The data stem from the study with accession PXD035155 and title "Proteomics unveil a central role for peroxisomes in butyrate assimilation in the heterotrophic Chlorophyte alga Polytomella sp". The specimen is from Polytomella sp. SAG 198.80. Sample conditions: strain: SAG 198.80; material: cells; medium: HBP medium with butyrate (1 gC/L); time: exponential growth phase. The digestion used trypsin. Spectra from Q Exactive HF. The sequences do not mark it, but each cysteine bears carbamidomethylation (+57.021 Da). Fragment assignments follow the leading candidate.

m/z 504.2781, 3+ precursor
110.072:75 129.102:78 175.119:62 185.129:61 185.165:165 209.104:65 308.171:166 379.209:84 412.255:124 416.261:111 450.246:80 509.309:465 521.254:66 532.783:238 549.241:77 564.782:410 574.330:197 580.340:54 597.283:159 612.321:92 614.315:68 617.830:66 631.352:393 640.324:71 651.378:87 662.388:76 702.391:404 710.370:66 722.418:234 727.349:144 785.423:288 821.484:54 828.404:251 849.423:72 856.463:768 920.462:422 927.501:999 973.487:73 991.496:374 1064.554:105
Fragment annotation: [(175.12, "y1"), (416.26, "y4"), (574.33, "y6"), (631.35, "y7"), (702.39, "y8"), (849.42, "y9"), (920.46, "y10"), (991.50, "y11"), (564.78, "y12 2+"), (614.32, "y13 2+"), (785.42, "y9-CH4SO"), (856.46, "y10-CH4SO"), (927.50, "y11-CH4SO"), (973.49, "y11-H2O"), (1064.55, "y12-CH4SO"), (532.78, "y12-CH4SO 2+"), (185.17, "a2"), (308.17, "int. AVH"), (379.21, "int. AVHA"), (110.07, "imm(H)")]
Possible peptides:
- VIAVHAAM(ox)AGGTGLAR (prob. 0.99)
Formula: C64H111N21O19S; Calculated monoisotopic mass: 1509.8086 Da; Precursor error: +2.6 ppm; Share of listed intensity explained: 70%; Bonds covered: 10 of 15; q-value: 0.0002; Measured neutral mass: 1509.812 Da; Stretches of unproven order: V1-A3, G11-T12, G13-A15